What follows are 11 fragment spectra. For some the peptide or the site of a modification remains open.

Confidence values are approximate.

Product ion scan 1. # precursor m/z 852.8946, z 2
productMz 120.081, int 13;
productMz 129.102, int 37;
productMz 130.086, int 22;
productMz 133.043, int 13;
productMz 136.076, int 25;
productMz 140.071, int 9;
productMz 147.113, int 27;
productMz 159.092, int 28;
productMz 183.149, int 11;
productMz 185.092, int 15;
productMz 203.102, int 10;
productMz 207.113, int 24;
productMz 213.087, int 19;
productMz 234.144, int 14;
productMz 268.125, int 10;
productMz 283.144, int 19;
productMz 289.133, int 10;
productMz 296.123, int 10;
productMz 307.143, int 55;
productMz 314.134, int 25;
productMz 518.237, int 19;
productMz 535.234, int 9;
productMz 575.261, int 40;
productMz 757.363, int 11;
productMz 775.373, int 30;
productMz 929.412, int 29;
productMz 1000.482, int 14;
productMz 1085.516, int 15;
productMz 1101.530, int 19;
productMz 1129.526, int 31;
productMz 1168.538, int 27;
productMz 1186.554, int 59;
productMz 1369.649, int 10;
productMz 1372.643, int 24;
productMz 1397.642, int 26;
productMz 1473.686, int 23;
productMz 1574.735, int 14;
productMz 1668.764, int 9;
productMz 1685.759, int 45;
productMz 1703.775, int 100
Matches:
  ETTWTRPQEGPNC[+57.0215]K picked at isotope +1 98%
PTMs: carbamidomethylation on C13
Molecular formula: C71H110N22O25S
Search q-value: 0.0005
Explained peaks:
| m/z | ion |
|---|---|
| 129.10 | y1-H2O+ |
| 130.09 | y1-NH3+ |
| 133.04 | immonium C(cam) |
| 147.11 | y1+ |
| 159.09 | immonium W |
| 203.10 | a2+ |
| 213.09 | b2-H2O+ |
| 289.13 | y2-H2O+ |
| 307.14 | y2+ |
| 314.13 | b3-H2O+ |
| 518.24 | y4+ |
| 575.26 | y5+ |
| 757.36 | b6-H2O+ |
| 775.37 | b6+ |
| 929.41 | y8+ |
| 1000.48 | b8+ |
| 1085.52 | y9+ |
| 1101.53 | a9+ |
| 1129.53 | b9+ |
| 1168.54 | b10-H2O+ |
| 1186.55 | b10+ |
| 1369.65 | a12+ |
| 1372.64 | y11+ |
| 1397.64 | b12+ |
| 1473.69 | y12+ |
| 1574.74 | y13+ |
| 1703.78 | precursor+ |

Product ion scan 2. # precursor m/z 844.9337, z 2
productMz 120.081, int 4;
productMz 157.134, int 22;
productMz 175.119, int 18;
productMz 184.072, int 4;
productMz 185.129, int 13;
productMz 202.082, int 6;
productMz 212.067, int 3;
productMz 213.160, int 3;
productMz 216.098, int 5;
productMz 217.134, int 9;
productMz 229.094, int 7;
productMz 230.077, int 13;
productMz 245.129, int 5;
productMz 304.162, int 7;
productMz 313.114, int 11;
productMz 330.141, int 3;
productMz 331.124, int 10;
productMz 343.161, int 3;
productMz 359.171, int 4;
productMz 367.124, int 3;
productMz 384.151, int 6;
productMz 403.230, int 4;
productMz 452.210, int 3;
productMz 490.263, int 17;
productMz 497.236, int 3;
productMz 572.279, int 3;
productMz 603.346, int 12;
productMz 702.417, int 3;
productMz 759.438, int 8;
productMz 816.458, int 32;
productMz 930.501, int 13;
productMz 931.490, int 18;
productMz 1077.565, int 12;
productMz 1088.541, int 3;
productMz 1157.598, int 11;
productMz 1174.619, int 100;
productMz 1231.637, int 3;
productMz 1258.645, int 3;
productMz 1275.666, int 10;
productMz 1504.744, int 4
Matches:
  ALN[+0.9840]NTPFNGGVISVER 65%
  ALNN[+0.9840]TPFNGGVISVER 35%
Same sequence; the site is what is uncertain.
Explained peaks (first sequence):
| m/z | ion |
|---|---|
| 120.08 | immonium F |
| 157.13 | a2+ |
| 175.12 | y1+ |
| 185.13 | b2+ |
| 202.08 | internal N[+0.9840]N-CO |
| 213.16 | internal VI |
| 216.10 | internal NT |
| 217.13 | internal PF-CO |
| 229.09 | internal NGG |
| 230.08 | internal N[+0.9840]N |
| 245.13 | internal PF |
| 304.16 | y2+ |
| 313.11 | internal N[+0.9840]NT-H2O |
| 331.12 | internal N[+0.9840]NT |
| 343.16 | internal LN[+0.9840]N |
| 359.17 | internal PFN |
| 403.23 | y3+ |
| 490.26 | y4+ |
| 497.24 | b5-H2O+ |
| 603.35 | y5+ |
| 702.42 | y6+ |
| 759.44 | y7+ |
| 816.46 | y8+ |
| 930.50 | y9+ |
| 1077.57 | y10+ |
| 1157.60 | y11-NH3+ |
| 1174.62 | y11+ |
| 1258.65 | y12-NH3+ |
| 1275.67 | y12+ |
| 1504.74 | y14+ |

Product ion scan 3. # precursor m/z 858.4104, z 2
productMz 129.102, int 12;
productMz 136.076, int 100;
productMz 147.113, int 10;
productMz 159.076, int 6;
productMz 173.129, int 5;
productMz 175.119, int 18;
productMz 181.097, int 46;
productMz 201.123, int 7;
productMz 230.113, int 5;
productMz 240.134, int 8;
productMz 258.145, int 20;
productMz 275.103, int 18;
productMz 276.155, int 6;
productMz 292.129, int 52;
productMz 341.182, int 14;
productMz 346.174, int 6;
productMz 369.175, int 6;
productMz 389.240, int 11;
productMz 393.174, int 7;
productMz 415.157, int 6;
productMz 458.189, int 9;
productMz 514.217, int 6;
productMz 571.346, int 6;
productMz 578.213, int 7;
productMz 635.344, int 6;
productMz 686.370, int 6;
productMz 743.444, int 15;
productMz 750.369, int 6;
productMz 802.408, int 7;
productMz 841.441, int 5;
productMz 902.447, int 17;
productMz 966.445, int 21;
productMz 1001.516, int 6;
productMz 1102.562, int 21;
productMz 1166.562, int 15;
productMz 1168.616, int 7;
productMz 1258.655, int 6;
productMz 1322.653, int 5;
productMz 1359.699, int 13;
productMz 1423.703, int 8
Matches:
  YQTGVTVTDDM[+15.9949]VIEK picked at isotope +1 90%
PTMs: oxidation on M11
Molecular formula: C73H119N17O28S
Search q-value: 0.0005
Explained peaks:
| m/z | ion |
|---|---|
| 129.10 | y1-H2O+ |
| 136.08 | immonium Y |
| 147.11 | y1+ |
| 159.08 | internal TG |
| 173.13 | internal VT-CO |
| 201.12 | internal VT |
| 230.11 | internal QT |
| 258.15 | y2-H2O+ |
| 275.10 | b2-NH3+ |
| 276.16 | y2+ |
| 292.13 | b2+ |
| 389.24 | y3+ |
| 393.17 | b3+ |
| 571.35 | y5-CH4SO+ |
| 635.34 | y5+ |
| 686.37 | y6-CH4SO+ |
| 750.37 | y6+ |
| 902.45 | y8-CH4SO+ |
| 966.45 | y8+ |
| 1001.52 | y9-CH4SO+ |
| 1102.56 | y10-CH4SO+ |
| 1166.56 | y10+ |
| 1258.66 | y12-CH4SO+ |
| 1322.65 | y12+ |
| 1359.70 | y13-CH4SO+ |
| 1423.70 | y13+ |

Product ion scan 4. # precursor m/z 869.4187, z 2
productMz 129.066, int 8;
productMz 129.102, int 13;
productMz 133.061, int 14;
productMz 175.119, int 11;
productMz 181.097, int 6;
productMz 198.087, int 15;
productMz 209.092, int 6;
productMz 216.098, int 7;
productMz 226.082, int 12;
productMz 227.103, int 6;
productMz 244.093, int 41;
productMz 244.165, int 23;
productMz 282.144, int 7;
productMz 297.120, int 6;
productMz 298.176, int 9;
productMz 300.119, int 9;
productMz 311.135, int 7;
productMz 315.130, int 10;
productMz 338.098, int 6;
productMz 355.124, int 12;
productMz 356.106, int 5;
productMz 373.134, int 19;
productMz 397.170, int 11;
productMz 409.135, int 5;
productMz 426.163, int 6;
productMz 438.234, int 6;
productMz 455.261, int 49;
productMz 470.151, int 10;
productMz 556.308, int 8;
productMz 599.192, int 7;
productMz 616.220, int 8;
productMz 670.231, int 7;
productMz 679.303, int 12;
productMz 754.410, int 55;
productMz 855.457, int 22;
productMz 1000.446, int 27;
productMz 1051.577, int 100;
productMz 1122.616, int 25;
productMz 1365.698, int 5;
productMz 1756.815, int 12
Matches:
  N[+0.9840]QENEAPVTPTTPNPK 60%
  NQ[+0.9840]ENEAPVTPTTPNPK 35%
Same sequence; the site is what is uncertain.
Explained peaks (first sequence):
| m/z | ion |
|---|---|
| 129.10 | y1-H2O+ |
| 216.10 | a2+ |
| 226.08 | b2-H2O+ |
| 244.09 | b2+ |
| 244.17 | y2+ |
| 297.12 | internal NEA-H2O |
| 298.18 | internal PVT |
| 315.13 | internal NEA |
| 355.12 | b3-H2O+ |
| 356.11 | b3-NH3+ |
| 373.13 | b3+ |
| 438.23 | y4-NH3+ |
| 455.26 | y4+ |
| 470.15 | b4-NH3+ |
| 556.31 | y5+ |
| 599.19 | b5-NH3+ |
| 616.22 | b5+ |
| 670.23 | b6-NH3+ |
| 754.41 | y7+ |
| 855.46 | y8+ |
| 1051.58 | y10+ |
| 1122.62 | y11+ |
| 1365.70 | y13+ |

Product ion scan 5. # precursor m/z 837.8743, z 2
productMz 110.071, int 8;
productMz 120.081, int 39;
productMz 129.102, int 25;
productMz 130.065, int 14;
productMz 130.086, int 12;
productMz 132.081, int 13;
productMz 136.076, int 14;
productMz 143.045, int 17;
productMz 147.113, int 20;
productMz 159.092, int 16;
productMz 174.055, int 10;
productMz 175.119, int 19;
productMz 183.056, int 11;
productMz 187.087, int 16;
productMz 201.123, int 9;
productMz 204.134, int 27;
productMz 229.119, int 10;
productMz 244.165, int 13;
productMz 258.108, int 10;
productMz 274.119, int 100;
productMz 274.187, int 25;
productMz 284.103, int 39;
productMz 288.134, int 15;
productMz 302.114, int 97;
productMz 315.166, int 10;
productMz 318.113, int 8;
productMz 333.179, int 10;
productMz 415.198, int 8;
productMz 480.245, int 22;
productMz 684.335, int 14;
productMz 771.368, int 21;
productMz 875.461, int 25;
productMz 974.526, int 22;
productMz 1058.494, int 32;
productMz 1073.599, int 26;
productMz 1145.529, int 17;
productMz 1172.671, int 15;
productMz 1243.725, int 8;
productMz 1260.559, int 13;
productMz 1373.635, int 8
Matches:
  DWLDSPW[+3.9949]SGFFEGK 90%
PTMs: oxidation to kynurenine on W7
Molecular formula: C79H103N17O24
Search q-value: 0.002
Explained peaks:
| m/z | ion |
|---|---|
| 120.08 | immonium F |
| 129.10 | y1-H2O+ |
| 130.09 | y1-NH3+ |
| 147.11 | y1+ |
| 159.09 | immonium W |
| 201.12 | internal LD-CO |
| 204.13 | y2+ |
| 229.12 | internal LD |
| 274.12 | a2+ |
| 284.10 | b2-H2O+ |
| 288.13 | internal PW[+3.9949] |
| 302.11 | b2+ |
| 315.17 | y3-H2O+ |
| 333.18 | y3+ |
| 415.20 | b3+ |
| 480.25 | y4+ |
| 684.34 | y6+ |
| 771.37 | y7+ |
| 1058.49 | y9+ |
| 1145.53 | y10+ |
| 1260.56 | y11+ |
| 1373.64 | y12+ |

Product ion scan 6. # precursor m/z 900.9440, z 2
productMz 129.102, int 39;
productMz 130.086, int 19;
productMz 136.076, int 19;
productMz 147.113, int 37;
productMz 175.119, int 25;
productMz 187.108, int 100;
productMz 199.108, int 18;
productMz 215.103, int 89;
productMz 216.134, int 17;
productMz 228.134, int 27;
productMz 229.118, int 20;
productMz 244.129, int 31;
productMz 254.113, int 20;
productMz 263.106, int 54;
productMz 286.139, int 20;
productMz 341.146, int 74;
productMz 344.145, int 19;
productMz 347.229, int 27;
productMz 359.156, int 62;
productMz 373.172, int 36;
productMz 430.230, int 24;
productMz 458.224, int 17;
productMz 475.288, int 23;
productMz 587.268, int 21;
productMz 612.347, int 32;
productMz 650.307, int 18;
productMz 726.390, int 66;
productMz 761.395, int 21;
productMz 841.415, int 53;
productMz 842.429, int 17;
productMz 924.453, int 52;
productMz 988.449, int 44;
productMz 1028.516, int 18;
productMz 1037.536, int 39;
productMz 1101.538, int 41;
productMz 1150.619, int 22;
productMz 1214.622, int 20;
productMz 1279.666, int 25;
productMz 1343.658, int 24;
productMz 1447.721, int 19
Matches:
  DVSGVELLM[+15.9949]N[+0.9840]NHQSLK 90%
  DVSGVELLM[+15.9949]NN[+0.9840]HQSLK 5%
Same sequence; the site is what is uncertain.
PTMs: oxidation on M9 and deamidation on N10
Molecular formula: C75H125N21O28S
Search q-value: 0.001
Explained peaks (first sequence):
| m/z | ion |
|---|---|
| 129.10 | y1-H2O+ |
| 130.09 | y1-NH3+ |
| 147.11 | y1+ |
| 187.11 | a2+ |
| 215.10 | b2+ |
| 229.12 | internal VE |
| 244.13 | internal VSG |
| 286.14 | internal GVE |
| 341.15 | b4-H2O+ |
| 347.23 | y3+ |
| 359.16 | b4+ |
| 373.17 | internal SGVE |
| 430.23 | a5+ |
| 458.22 | b5+ |
| 475.29 | y4+ |
| 587.27 | b6+ |
| 612.35 | y5+ |
| 726.39 | y6+ |
| 841.42 | y7+ |
| 924.45 | y8-CH4SO+ |
| 988.45 | y8+ |
| 1037.54 | y9-CH4SO+ |
| 1101.54 | y9+ |
| 1150.62 | y10-CH4SO+ |
| 1214.62 | y10+ |
| 1279.67 | y11-CH4SO+ |
| 1343.66 | y11+ |

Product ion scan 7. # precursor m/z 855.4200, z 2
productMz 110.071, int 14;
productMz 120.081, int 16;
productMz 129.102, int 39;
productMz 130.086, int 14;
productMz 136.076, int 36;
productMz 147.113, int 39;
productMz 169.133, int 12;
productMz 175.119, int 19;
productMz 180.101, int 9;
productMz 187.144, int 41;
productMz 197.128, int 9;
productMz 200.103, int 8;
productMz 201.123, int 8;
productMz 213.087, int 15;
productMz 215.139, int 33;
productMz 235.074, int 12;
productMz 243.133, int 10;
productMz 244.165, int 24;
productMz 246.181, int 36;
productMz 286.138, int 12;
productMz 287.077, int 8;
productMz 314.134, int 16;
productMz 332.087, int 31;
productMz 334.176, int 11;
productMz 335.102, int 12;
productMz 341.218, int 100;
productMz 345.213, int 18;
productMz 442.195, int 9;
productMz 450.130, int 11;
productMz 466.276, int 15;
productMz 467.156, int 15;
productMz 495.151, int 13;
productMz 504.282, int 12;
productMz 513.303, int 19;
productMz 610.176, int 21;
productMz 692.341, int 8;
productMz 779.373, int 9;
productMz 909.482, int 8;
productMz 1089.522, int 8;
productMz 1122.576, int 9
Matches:
  TLMSAQANLAGM[+15.9949]YPPK picked at isotope +1 25%
  TLM[+15.9949]SAQANLAGMYPPK picked at isotope +1 10%
  TLM[+15.9949]SAQAN[+0.9840]LAGMYPPK 10%
Explained peaks (first sequence):
| m/z | ion |
|---|---|
| 129.10 | y1-H2O+ |
| 130.09 | y1-NH3+ |
| 136.08 | immonium Y |
| 147.11 | y1+ |
| 187.14 | a2+ |
| 197.13 | b2-H2O+ |
| 200.10 | internal AQ |
| 215.14 | b2+ |
| 244.17 | y2+ |
| 341.22 | y3+ |
| 504.28 | y4+ |
| 779.37 | y7+ |

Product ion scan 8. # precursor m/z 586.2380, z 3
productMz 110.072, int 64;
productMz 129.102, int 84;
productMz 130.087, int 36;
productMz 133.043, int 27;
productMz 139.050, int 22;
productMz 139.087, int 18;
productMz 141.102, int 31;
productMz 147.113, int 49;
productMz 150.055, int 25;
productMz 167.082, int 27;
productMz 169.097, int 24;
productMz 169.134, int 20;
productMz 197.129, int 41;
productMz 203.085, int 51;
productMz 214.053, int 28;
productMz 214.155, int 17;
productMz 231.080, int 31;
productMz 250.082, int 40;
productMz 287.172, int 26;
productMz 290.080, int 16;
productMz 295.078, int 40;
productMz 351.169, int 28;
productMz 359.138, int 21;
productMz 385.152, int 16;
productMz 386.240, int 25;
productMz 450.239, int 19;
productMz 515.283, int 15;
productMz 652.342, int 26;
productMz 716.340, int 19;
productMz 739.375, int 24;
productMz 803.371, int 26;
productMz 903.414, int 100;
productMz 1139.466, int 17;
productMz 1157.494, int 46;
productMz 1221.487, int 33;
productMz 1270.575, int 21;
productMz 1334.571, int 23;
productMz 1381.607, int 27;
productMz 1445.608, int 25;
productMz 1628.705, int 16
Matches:
  MM[+31.9898]QLC[+57.0215]EESHEVGM[+15.9949]K 65%
  M[+31.9898]MQLC[+57.0215]EESHEVGM[+15.9949]K 25%
Same sequence; the site is what is uncertain.
Explained peaks (first sequence):
| m/z | ion |
|---|---|
| 110.07 | immonium H |
| 129.10 | y1-H2O+ |
| 130.09 | y1-NH3+ |
| 133.04 | immonium C(cam) |
| 147.11 | y1+ |
| 287.17 | y3-CH4SO+ |
| 295.08 | b2+ |
| 351.17 | y3+ |
| 386.24 | y4-CH4SO+ |
| 450.24 | y4+ |
| 515.28 | y5-CH4SO+ |
| 652.34 | y6-CH4SO+ |
| 716.34 | y6+ |
| 739.38 | y7-CH4SO+ |
| 803.37 | y7+ |
| 1157.49 | y10-CH4SO+ |
| 1221.49 | y10+ |
| 1270.58 | y11-CH4SO+ |
| 1334.57 | y11+ |
| 1445.61 | y12-NH3+ |

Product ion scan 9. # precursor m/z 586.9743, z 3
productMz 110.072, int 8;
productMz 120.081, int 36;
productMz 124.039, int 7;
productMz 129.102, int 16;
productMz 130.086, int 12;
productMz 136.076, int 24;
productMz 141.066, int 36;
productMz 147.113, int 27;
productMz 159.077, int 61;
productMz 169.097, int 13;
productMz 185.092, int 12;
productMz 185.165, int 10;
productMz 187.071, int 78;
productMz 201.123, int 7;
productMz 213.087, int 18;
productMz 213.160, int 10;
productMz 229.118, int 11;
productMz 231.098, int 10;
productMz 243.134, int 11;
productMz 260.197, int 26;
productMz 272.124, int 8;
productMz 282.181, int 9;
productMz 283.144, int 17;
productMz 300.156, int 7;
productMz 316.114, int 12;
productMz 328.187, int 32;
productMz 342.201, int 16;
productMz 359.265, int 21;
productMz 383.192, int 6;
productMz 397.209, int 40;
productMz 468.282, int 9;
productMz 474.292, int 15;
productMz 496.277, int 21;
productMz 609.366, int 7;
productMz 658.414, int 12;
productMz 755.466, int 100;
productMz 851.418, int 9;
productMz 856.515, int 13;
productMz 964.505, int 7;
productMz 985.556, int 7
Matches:
  FYAAEVILGLEHMHK picked at isotope +1 60%
Explained peaks:
| m/z | ion |
|---|---|
| 110.07 | immonium H |
| 120.08 | immonium F |
| 129.10 | y1-H2O+ |
| 130.09 | y1-NH3+ |
| 136.08 | immonium Y |
| 147.11 | y1+ |
| 283.14 | a2+ |
| 851.42 | y7+ |
| 964.51 | b9+ |

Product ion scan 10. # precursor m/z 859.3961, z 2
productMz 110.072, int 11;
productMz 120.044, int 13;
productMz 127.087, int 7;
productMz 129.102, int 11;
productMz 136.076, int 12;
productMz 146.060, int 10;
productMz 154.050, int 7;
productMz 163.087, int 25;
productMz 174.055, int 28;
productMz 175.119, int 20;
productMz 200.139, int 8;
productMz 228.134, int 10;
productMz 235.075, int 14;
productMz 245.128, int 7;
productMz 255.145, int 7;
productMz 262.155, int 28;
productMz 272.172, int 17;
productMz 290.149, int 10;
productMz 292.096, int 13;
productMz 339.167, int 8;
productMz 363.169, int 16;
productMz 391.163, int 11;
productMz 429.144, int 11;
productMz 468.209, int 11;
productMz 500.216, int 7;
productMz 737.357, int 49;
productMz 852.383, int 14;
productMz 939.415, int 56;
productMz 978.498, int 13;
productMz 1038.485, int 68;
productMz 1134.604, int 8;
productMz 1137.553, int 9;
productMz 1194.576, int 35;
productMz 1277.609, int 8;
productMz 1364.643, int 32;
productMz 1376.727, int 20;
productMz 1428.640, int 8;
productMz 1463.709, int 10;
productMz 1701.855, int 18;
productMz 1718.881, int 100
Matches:
  W[+3.9949]VSM[+15.9949]GVVSDGSYGTPR 90%
PTMs: oxidation to kynurenine on W1 and oxidation on M4
Molecular formula: C73H112N20O26S
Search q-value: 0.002
Explained peaks:
| m/z | ion |
|---|---|
| 136.08 | immonium Y |
| 163.09 | a1+ |
| 175.12 | y1+ |
| 235.08 | internal SM[+15.9949] |
| 255.15 | y2-NH3+ |
| 262.16 | a2+ |
| 272.17 | y2+ |
| 290.15 | b2+ |
| 292.10 | internal SM[+15.9949]G |
| 391.16 | internal VSM[+15.9949]G |
| 737.36 | y7+ |
| 852.38 | y8+ |
| 939.42 | y9+ |
| 1038.49 | y10+ |
| 1137.55 | y11+ |
| 1194.58 | y12+ |
| 1277.61 | y13-CH4SO+ |
| 1364.64 | y14-CH4SO+ |
| 1428.64 | y14+ |
| 1463.71 | y15-CH4SO+ |

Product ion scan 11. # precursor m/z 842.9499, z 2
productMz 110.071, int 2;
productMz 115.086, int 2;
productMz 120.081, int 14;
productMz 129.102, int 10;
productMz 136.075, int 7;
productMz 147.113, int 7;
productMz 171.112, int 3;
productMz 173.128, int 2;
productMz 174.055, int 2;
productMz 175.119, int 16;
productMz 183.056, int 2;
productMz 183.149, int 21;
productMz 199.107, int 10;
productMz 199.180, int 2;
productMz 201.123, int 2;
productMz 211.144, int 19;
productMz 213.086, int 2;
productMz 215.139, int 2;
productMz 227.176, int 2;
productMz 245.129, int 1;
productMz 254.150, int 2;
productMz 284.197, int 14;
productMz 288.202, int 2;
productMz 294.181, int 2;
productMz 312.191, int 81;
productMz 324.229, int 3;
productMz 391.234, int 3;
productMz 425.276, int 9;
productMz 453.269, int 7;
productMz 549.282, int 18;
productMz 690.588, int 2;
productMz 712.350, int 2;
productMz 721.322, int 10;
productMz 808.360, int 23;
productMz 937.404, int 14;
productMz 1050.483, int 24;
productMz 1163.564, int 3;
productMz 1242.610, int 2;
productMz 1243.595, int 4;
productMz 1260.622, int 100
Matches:
  [+27.9949]-GILLPLLESGDC[+57.0215]TLR 85%
PTMs: formylation on the N-terminus and carbamidomethylation on C12
Molecular formula: C73H125N19O24S
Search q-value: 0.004
Explained peaks:
| m/z | ion |
|---|---|
| 171.11 | a2+ |
| 175.12 | y1+ |
| 183.15 | internal LP-CO |
| 199.11 | b2+ |
| 199.18 | internal IL-CO |
| 211.14 | internal LP |
| 215.14 | internal TL |
| 227.18 | internal IL |
| 284.20 | a3+ |
| 288.20 | y2+ |
| 294.18 | b3-H2O+ |
| 312.19 | b3+ |
| 324.23 | internal LLP |
| 425.28 | b4+ |
| 453.27 | internal PLLE |
| 549.28 | y4+ |
| 721.32 | y6+ |
| 808.36 | y7+ |
| 937.40 | y8+ |
| 1050.48 | y9+ |
| 1163.56 | y10+ |
| 1242.61 | y11-H2O+ |
| 1243.60 | y11-NH3+ |
| 1260.62 | y11+ |

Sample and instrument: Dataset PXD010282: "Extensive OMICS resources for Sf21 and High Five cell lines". The study's record names Spodoptera frugiperda and Trichoplusia ni. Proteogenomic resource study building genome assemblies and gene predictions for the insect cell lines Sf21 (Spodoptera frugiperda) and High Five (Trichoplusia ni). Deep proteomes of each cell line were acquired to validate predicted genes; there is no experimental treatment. The sample was digested using trypsin. Charge deconvolution was applied to those fragments whose charge was readable.